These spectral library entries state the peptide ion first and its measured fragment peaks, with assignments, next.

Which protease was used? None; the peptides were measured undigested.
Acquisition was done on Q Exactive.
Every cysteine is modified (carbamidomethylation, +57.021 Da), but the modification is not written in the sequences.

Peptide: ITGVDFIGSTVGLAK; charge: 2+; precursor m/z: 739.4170
[142.123, 11]; [147.113, 5] "y1"; [157.097, 3] "internal GV"; [159.077, 5] "internal TG"; [169.134, 3];
[187.144, 25] "a2"; [197.129, 9] "b2-H2O"; [215.139, 26] "b2"; [218.150, 11] "y2"; [230.150, 4];
[233.165, 3]; [235.108, 6] "internal DF-CO"; [254.150, 35] "b3-H2O"; [258.145, 9] "internal TGV"; [263.103, 7] "internal DF";
[272.124, 10] "internal GVD"; [272.161, 10] "b3"; [317.149, 3]; [331.234, 3] "y3"; [343.234, 21] "a4";
[345.177, 4] "internal GSTV"; [355.161, 4]; [371.230, 6] "b4"; [373.172, 15] "internal TGVD"; [376.186, 4] "internal DFI";
[388.256, 29] "y4"; [391.198, 5]; [403.161, 3]; [419.191, 5] "internal GVDF"; [433.208, 4] "internal DFIG";
[440.250, 3]; [468.246, 5] "b5-H2O"; [474.235, 3]; [479.262, 4]; [486.255, 6] "b5";
[487.323, 12] "y5"; [492.244, 5]; [497.271, 4]; [502.228, 4]; [504.282, 3];
[516.248, 4]; [520.240, 9]; [532.277, 3]; [534.255, 3]; [568.310, 4];
[587.318, 3]; [588.371, 9] "y6"; [605.331, 5] "a6"; [615.313, 5] "b6-H2O"; [633.323, 7] "b6";
[675.404, 12] "y7"; [702.345, 2]; [714.414, 3] "y8-H2O"; [732.425, 100] "y8"; [759.368, 3];
[777.377, 3]; [845.509, 40] "y9"; [992.578, 26] "y10"; [1089.595, 3] "y11-H2O"; [1107.606, 56] "y11";
[1198.661, 2]; [1206.676, 7] "y12"; [1263.695, 28] "y13"; [1364.746, 6] "y14"
Match confidence: firm

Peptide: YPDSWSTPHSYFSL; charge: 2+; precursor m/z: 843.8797
[159.092, 23] "imm(W)"; [173.129, 7]; [185.092, 20] "internal PD-CO"; [207.124, 21] "internal PH-CO"; [213.087, 66] "internal PD";
[219.134, 35] "y2"; [223.108, 11] "internal SY-CO"; [225.098, 10] "internal HS"; [233.128, 47] "a2"; [235.108, 17] "internal FS";
[235.119, 53] "internal PH"; [251.103, 21] "internal SY"; [261.124, 30] "b2"; [282.109, 19] "internal PDS-H2O"; [283.144, 11];
[300.120, 65] "internal PDS"; [366.203, 11] "y3"; [376.151, 44] "b3"; [435.189, 10] "a4"; [440.192, 11];
[445.171, 10] "b4-H2O"; [458.204, 24]; [463.183, 22] "b4"; [467.203, 8]; [485.212, 10] "internal PHSY";
[489.209, 27]; [498.216, 8]; [510.230, 10]; [522.233, 24]; [536.230, 42] "b9²⁺";
[555.220, 8]; [557.242, 9]; [565.749, 9]; [570.742, 94] "b10-H2O²⁺"; [579.747, 68] "b10²⁺";
[621.268, 25]; [632.282, 20] "internal PHSYF"; [638.265, 8]; [647.281, 26]; [652.274, 35] "b11-H2O²⁺";
[661.281, 11] "b11²⁺"; [696.309, 8]; [719.314, 10] "internal PHSYFS"; [720.815, 10]; [737.320, 7];
[744.635, 8]; [753.354, 12] "y6"; [762.349, 9] "y13²⁺"; [784.339, 8]; [811.341, 8];
[820.357, 9]; [832.398, 8] "y7-H2O"; [850.411, 100] "y7"; [898.375, 8]; [928.390, 8];
[995.432, 10]; [1038.490, 28] "y9"; [1071.454, 12] "b9"; [1075.471, 8]; [1140.479, 8] "b10-H2O";
[1158.486, 11] "b10"; [1311.601, 25] "y11"; [1426.628, 29] "y12"; [1523.676, 9] "y13"
Match confidence: firm

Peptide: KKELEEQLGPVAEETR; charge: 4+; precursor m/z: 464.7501
[155.082, 8] "internal GP"; [158.093, 10] "y1-NH3"; [169.134, 20] "internal PV-CO"; [173.092, 9] "internal AE-CO"; [173.129, 3];
[175.119, 27] "y1"; [197.129, 9] "internal PV"; [201.087, 9] "internal AE"; [215.139, 7] "internal EL-CO"; [226.155, 7];
[240.098, 8] "internal EQ-H2O"; [243.134, 4] "internal EL"; [258.109, 8] "internal EQ"; [259.140, 8] "y2-NH3"; [260.113, 22];
[266.125, 3]; [276.167, 52] "y2"; [284.625, 8]; [335.230, 7]; [352.159, 9];
[369.141, 3]; [375.235, 7]; [387.199, 11] "y3-H2O"; [405.210, 40] "y3"; [414.242, 7];
[417.698, 22]; [425.720, 4]; [434.725, 7] "b7-NH3²⁺"; [436.502, 3]; [443.238, 15] "b7²⁺";
[443.265, 4]; [470.587, 8]; [470.748, 3]; [471.749, 8]; [476.283, 19];
[485.781, 4]; [491.794, 9]; [499.258, 3]; [507.267, 4]; [507.595, 9];
[514.294, 3]; [516.242, 21] "y4-H2O"; [519.285, 8] "b9-H2O²⁺"; [528.292, 32] "b9²⁺"; [534.253, 65] "y4";
[538.249, 7]; [548.290, 3]; [557.294, 9]; [568.244, 8]; [571.294, 12];
[576.818, 14] "b10²⁺"; [581.763, 3]; [585.376, 11]; [595.329, 3]; [605.290, 100] "y5";
[612.355, 9]; [627.831, 18]; [685.389, 8]; [696.367, 7]; [704.360, 21] "y6";
[714.391, 6]; [885.468, 7] "b7"; [942.491, 13]; [1055.577, 14] "b9"
Match confidence: good